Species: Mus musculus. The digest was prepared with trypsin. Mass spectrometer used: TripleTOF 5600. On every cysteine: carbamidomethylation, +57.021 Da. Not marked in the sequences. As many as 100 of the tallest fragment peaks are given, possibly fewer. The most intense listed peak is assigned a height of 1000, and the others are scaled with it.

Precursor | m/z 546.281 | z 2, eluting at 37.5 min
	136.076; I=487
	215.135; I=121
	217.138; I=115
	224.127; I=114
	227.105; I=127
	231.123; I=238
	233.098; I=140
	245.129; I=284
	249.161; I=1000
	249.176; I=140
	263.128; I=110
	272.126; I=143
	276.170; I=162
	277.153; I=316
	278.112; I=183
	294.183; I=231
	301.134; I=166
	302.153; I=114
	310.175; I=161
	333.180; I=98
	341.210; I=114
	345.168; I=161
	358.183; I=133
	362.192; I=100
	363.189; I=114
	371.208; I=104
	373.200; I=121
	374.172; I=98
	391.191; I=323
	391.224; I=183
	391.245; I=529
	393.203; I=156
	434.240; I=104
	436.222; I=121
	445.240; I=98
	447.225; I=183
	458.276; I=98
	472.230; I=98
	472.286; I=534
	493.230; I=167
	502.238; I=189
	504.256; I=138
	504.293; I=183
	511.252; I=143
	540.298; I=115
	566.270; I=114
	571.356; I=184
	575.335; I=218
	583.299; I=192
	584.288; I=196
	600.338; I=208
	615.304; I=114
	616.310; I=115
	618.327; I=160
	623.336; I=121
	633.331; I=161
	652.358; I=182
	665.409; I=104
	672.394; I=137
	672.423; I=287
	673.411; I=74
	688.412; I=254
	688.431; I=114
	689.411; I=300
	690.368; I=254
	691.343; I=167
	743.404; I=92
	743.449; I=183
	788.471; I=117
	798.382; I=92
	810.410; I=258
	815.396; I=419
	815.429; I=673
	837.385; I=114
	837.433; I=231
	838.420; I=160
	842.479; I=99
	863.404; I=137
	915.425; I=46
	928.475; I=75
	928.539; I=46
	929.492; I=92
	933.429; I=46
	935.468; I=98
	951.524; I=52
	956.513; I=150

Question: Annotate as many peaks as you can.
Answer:
136.076 imm Y
249.161 a2+
276.170 y2-H2O+
277.153 b2+
294.183 y2+
652.358 y5+
798.382 b6+
815.396 y6+
928.475 y7+

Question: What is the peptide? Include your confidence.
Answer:
- YIYNFPFK, good

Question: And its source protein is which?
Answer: Ecto-ADP-ribosyltransferase 3 (Art3, Q8R2G4), residues 129 to 136.

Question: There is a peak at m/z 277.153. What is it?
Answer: Peak m/z 277.153 -> b2+: the first 2 residues (YI), charge 1+.